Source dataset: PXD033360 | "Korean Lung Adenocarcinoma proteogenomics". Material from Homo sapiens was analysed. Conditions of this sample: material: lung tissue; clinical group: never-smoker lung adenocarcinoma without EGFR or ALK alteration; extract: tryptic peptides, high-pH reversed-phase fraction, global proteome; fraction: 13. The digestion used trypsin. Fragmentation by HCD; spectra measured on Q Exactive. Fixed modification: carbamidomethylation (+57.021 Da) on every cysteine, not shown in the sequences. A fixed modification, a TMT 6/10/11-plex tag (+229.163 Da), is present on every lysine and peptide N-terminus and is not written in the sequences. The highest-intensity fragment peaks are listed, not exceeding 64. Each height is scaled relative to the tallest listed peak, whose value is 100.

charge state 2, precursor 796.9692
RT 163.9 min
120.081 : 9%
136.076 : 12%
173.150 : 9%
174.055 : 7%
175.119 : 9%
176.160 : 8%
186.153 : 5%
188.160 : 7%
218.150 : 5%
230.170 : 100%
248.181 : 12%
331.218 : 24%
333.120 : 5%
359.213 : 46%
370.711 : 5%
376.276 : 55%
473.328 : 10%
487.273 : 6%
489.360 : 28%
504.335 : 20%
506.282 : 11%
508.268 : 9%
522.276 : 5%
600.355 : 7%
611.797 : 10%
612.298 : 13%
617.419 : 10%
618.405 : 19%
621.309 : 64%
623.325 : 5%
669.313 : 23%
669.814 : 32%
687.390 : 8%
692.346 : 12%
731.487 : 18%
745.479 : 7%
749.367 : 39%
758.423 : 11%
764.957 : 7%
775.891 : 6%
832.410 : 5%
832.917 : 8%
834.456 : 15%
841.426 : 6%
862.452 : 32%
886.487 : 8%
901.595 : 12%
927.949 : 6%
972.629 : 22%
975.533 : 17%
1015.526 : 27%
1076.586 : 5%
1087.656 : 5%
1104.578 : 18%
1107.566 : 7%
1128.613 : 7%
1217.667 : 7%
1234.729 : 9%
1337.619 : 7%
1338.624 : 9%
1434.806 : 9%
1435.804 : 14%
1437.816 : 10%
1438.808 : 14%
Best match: EFDAGIIELK
ID confidence: 99%
Theoretical neutral mass: 1591.9227 Da | Mass error: +0.7 ppm | From protein: Nesprin-1 (SYNE1, Q8NF91) | Location: 6535-6544 | Organism: Homo sapiens | Precursor neutral mass: 1591.924 Da | Order not fixed by the main ion series: none
Annotated peaks:
120.081 : 9% imm F
136.076 : 12% ?
173.150 : 9% ?
174.055 : 7% ?
175.119 : 9% ?
176.160 : 8% ?
186.153 : 5% ?
188.160 : 7% ?
218.150 : 5% ?
230.170 : 100% intact tag
248.181 : 12% ?
331.218 : 24% a1
333.120 : 5% ?
359.213 : 46% b1
370.711 : 5% ?
376.276 : 55% y1
473.328 : 10% ?
487.273 : 6% ?
489.360 : 28% y2
504.335 : 20% ?
506.282 : 11% b2
508.268 : 9% ?
522.276 : 5% ?
600.355 : 7% ?
611.797 : 10% ?
612.298 : 13% ?
617.419 : 10% ?
618.405 : 19% y3
621.309 : 64% b3
623.325 : 5% ?
669.313 : 23% ?
669.814 : 32% ?
687.390 : 8% ?
692.346 : 12% b4
731.487 : 18% y4
745.479 : 7% ?
749.367 : 39% b5
758.423 : 11% ?
764.957 : 7% ?
775.891 : 6% ?
832.410 : 5% ?
832.917 : 8% ?
834.456 : 15% a6
841.426 : 6% ?
862.452 : 32% b6
886.487 : 8% ?
901.595 : 12% y6
927.949 : 6% ?
972.629 : 22% y7
975.533 : 17% b7
1015.526 : 27% ?
1076.586 : 5% a8
1087.656 : 5% y8
1104.578 : 18% b8
1107.566 : 7% ?
1128.613 : 7% ?
1217.667 : 7% b9
1234.729 : 9% y9
1337.619 : 7% ?
1338.624 : 9% ?
1434.806 : 9% ?
1435.804 : 14% ?
1437.816 : 10% ?
1438.808 : 14% ?